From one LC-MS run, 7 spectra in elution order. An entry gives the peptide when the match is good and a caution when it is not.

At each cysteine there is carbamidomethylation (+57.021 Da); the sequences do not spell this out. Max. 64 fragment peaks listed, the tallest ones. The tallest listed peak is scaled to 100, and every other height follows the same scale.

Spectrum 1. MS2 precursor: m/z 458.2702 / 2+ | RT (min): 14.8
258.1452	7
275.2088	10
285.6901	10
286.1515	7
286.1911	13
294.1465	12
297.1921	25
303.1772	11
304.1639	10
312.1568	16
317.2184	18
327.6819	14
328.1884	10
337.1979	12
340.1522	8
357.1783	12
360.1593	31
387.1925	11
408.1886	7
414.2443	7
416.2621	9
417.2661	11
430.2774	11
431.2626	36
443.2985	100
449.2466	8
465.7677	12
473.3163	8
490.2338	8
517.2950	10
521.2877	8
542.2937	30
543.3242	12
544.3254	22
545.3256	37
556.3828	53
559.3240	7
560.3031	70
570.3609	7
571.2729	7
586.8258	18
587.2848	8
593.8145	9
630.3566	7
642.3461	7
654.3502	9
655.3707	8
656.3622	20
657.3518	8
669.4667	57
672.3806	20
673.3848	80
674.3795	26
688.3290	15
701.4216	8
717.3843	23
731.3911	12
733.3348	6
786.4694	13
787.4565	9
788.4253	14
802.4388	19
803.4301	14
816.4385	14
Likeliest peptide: DMIIPAKK
Confidence: about even
Other candidates: none found
Observed mass: 914.526 Da
Assignments:
258.1452	7	?
275.2088	10	y2
285.6901	10	?
286.1515	7	?
286.1911	13	?
294.1465	12	?
297.1921	25	PAK internal
303.1772	11	?
304.1639	10	?
312.1568	16	?
317.2184	18	?
327.6819	14	?
328.1884	10	?
337.1979	12	?
340.1522	8	?
357.1783	12	?
360.1593	31	b3
387.1925	11	?
408.1886	7	?
414.2443	7	?
416.2621	9	?
417.2661	11	?
430.2774	11	?
431.2626	36	?
443.2985	100	y4
449.2466	8	?
465.7677	12	?
473.3163	8	?
490.2338	8	?
517.2950	10	?
521.2877	8	?
542.2937	30	?
543.3242	12	?
544.3254	22	?
545.3256	37	?
556.3828	53	y5
559.3240	7	?
560.3031	70	?
570.3609	7	?
571.2729	7	?
586.8258	18	?
587.2848	8	?
593.8145	9	?
630.3566	7	?
642.3461	7	?
654.3502	9	?
655.3707	8	?
656.3622	20	?
657.3518	8	?
669.4667	57	y6
672.3806	20	?
673.3848	80	?
674.3795	26	?
688.3290	15	?
701.4216	8	?
717.3843	23	?
731.3911	12	?
733.3348	6	?
786.4694	13	?
787.4565	9	?
788.4253	14	?
802.4388	19	?
803.4301	14	?
816.4385	14	?

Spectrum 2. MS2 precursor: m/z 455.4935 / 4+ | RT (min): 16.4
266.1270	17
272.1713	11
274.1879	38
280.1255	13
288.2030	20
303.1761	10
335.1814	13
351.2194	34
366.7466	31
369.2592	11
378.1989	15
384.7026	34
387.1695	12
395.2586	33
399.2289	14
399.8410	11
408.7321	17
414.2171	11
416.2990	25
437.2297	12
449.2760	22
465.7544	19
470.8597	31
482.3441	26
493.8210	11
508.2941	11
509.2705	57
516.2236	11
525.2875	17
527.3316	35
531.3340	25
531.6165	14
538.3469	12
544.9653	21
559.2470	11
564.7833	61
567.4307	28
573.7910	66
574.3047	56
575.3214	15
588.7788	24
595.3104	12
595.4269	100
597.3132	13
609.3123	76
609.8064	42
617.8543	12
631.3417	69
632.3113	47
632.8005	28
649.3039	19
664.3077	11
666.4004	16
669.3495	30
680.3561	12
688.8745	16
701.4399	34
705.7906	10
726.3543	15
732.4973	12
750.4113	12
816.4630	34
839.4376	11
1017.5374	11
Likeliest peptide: DATRPQTPIIEHADVR
Confidence: more likely than not
Other candidates: none found
Observed mass: 1817.945 Da
Assignments:
266.1270	17	?
272.1713	11	?
274.1879	38	y2
280.1255	13	?
288.2030	20	?
303.1761	10	?
335.1814	13	?
351.2194	34	?
366.7466	31	?
369.2592	11	?
378.1989	15	?
384.7026	34	?
387.1695	12	?
395.2586	33	?
399.2289	14	?
399.8410	11	?
408.7321	17	?
414.2171	11	?
416.2990	25	?
437.2297	12	?
449.2760	22	?
465.7544	19	?
470.8597	31	?
482.3441	26	?
493.8210	11	?
508.2941	11	?
509.2705	57	?
516.2236	11	?
525.2875	17	y9++
527.3316	35	?
531.3340	25	?
531.6165	14	?
538.3469	12	?
544.9653	21	y14+++
559.2470	11	?
564.7833	61	?
567.4307	28	?
573.7910	66	?
574.3047	56	?
575.3214	15	?
588.7788	24	?
595.3104	12	?
595.4269	100	?
597.3132	13	y5
609.3123	76	?
609.8064	42	?
617.8543	12	?
631.3417	69	?
632.3113	47	?
632.8005	28	?
649.3039	19	?
664.3077	11	?
666.4004	16	?
669.3495	30	?
680.3561	12	b12++
688.8745	16	?
701.4399	34	?
705.7906	10	?
726.3543	15	y6
732.4973	12	?
750.4113	12	?
816.4630	34	?
839.4376	11	y7
1017.5374	11	?
Likely also present: RVILLHGPVGSSK [z=3] - b3 at 369.2592, y4 at 378.1989, b4 at 482.3441, b5 at 595.4269, y7 at 631.3417

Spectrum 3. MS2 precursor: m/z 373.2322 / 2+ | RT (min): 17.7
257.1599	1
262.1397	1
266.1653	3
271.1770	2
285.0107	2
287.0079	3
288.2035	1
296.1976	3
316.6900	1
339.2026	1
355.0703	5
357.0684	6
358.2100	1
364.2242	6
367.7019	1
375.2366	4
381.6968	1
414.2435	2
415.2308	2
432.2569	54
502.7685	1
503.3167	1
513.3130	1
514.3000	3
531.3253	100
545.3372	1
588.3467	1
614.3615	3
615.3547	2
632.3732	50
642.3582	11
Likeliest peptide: LTVGSLR
Confidence: highly likely
Other candidates: none found
Chemical formula: C32H60N10O10
Bond coverage: 5 of 6
Observed mass: 744.450 Da
Assignments:
257.1599	1	y5-H2O++
262.1397	1	?
266.1653	3	y5++
271.1770	2	y2-NH3
285.0107	2	?
287.0079	3	?
288.2035	1	y2
296.1976	3	b3-H2O
316.6900	1	y6++
339.2026	1	?
355.0703	5	?
357.0684	6	?
358.2100	1	y3-NH3
364.2242	6	precursor-H2O++
367.7019	1	?
375.2366	4	y3
381.6968	1	?
414.2435	2	y4-H2O
415.2308	2	y4-NH3
432.2569	54	y4
502.7685	1	?
503.3167	1	?
513.3130	1	y5-H2O
514.3000	3	y5-NH3
531.3253	100	y5
545.3372	1	?
588.3467	1	?
614.3615	3	y6-H2O
615.3547	2	?
632.3732	50	y6
642.3582	11	?

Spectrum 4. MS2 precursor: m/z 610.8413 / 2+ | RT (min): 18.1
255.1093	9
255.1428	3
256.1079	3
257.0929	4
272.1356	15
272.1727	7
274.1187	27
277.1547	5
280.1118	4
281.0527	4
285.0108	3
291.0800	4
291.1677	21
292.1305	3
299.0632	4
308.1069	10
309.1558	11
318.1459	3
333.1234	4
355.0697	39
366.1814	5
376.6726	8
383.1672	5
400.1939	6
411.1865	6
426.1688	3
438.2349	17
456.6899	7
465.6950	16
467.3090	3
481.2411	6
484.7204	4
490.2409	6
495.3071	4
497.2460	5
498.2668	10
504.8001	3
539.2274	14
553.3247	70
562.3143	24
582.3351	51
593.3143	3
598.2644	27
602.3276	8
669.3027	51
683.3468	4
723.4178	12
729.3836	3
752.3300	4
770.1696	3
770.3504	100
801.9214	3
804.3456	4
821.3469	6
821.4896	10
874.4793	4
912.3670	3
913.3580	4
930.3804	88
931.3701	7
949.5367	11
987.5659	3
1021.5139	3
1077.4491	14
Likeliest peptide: no peptide assigned
Observed mass: 1219.668 Da

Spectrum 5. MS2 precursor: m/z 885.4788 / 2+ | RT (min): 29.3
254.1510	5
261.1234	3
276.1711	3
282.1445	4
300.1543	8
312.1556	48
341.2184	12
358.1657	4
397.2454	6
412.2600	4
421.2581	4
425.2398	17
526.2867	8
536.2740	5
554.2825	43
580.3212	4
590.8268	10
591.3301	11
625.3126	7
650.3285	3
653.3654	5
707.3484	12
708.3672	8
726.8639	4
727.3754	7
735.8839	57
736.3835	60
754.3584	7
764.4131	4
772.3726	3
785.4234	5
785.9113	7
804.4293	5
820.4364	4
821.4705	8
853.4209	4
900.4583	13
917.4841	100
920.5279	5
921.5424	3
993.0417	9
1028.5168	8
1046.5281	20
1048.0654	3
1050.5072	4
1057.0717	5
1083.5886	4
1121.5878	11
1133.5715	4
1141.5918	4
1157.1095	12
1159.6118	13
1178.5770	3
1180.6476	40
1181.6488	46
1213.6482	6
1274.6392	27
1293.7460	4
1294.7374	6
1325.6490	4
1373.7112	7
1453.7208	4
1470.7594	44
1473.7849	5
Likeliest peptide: not identified
Observed mass: 1768.943 Da
Seems to contain ions of: INLAEQGYDLNKIPYVIQYNKR [z=3] - b3 at 341.2184, y4 at 580.3212, y7 at 920.5279, y8 at 1083.5886, y9 at 1180.6476

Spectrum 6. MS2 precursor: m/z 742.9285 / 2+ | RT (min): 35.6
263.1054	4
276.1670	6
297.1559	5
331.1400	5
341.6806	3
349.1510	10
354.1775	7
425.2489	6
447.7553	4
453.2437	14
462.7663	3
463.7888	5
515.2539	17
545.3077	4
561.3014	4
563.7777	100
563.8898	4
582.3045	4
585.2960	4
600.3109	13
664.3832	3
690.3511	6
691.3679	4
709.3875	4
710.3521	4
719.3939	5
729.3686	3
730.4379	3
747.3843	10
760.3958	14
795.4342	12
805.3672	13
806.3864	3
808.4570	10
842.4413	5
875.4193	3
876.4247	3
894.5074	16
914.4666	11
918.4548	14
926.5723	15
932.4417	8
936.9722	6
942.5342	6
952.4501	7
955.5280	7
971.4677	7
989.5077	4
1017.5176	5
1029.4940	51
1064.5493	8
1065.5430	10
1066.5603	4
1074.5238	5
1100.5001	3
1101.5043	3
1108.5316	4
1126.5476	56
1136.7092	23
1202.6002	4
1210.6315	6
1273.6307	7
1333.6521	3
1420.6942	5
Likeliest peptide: unknown
Observed mass: 1483.842 Da
Seems to contain ions of: AREDLPLVMGQVLDEGLDTR [z=3] - y2 at 276.1670, y5 at 561.3014, b5 at 585.2960, b7 at 795.4342, y7 at 805.3672, b8 at 894.5074, y8 at 918.4548, y9 at 1017.5176, y11 at 1202.6002, b11 at 1210.6315

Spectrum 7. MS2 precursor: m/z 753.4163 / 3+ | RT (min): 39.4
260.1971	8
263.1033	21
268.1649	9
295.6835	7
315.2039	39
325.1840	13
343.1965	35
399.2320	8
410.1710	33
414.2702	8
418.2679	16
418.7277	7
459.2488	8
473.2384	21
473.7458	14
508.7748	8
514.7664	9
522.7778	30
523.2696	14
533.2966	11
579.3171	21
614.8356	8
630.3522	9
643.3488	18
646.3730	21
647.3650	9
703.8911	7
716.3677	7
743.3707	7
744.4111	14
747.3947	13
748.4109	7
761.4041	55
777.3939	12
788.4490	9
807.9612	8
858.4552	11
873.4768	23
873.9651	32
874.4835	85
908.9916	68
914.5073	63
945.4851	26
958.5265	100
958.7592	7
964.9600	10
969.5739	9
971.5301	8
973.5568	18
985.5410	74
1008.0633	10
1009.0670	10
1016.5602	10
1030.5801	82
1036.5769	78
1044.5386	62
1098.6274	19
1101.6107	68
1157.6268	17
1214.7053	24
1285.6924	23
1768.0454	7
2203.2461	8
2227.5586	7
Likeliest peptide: no confident match
Observed mass: 2257.227 Da
Seems to contain ions of: DFFIAGLNALDGVR [z=2] - b2 at 263.1033, b3 at 410.1710, y6 at 630.3522, y9 at 914.5073, y10 at 985.5410, y11 at 1098.6274

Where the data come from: The sample is from Myxococcus xanthus DK 1622. Experimental condition: strain: DK1622 background; material: cells. The proteins were cleaved with trypsin. Acquired on Orbitrap Exploris 480 with HCD.